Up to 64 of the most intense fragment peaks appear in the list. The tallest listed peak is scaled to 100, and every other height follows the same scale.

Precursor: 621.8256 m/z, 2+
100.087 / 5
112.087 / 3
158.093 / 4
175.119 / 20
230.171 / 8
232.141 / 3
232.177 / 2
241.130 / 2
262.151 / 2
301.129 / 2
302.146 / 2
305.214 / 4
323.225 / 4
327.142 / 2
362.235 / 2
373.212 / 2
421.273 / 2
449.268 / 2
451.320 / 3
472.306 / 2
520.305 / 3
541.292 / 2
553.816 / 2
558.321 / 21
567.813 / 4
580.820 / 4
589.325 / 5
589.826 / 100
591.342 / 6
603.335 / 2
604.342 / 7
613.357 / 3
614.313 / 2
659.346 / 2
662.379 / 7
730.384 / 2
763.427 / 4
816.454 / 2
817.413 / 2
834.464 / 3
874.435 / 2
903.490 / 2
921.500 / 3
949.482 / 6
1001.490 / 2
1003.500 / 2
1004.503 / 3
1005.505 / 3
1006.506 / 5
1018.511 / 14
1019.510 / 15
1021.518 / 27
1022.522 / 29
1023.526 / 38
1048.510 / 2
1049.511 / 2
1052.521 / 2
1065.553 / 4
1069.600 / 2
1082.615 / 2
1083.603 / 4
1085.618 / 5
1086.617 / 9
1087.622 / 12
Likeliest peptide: [+304.2071]-GSAAATASM[+15.9949]R
Match confidence: strong
Elemental formula: C43[13C]7H88N14[15N]2O18S
Theoretical neutral mass: 1241.6359 Da
Precursor mass error: +0.6 ppm
Explained intensity: 38%
Backbone bonds with an ion: 9 of 9
Annotation:
175.119	y(1)
362.235	b(1)
449.268	b(2)
520.305	b(3)
591.342	b(4)
662.379	b(5)
763.427	b(6)
834.464	b(7)
921.500	b(8)
158.093	y(1)-NH3
659.346	y(7)-CH4SO
730.384	y(8)-CH4SO
817.413	y(9)-CH4SO
816.454	b(7)-H2O
903.490	b(8)-H2O
421.273	a(2)
589.826	precursor-CH4SO++
112.087	immonium R-NH3
305.214	whole tag

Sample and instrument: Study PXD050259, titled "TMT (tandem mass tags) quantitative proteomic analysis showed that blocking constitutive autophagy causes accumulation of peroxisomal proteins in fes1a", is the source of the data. The sample was taken from Arabidopsis thaliana. Conditions of this sample: material: seedlings; medium: MS solid medium. Proteolysis: trypsin. Fragment spectra were generated by HCD and measured on Q Exactive HF.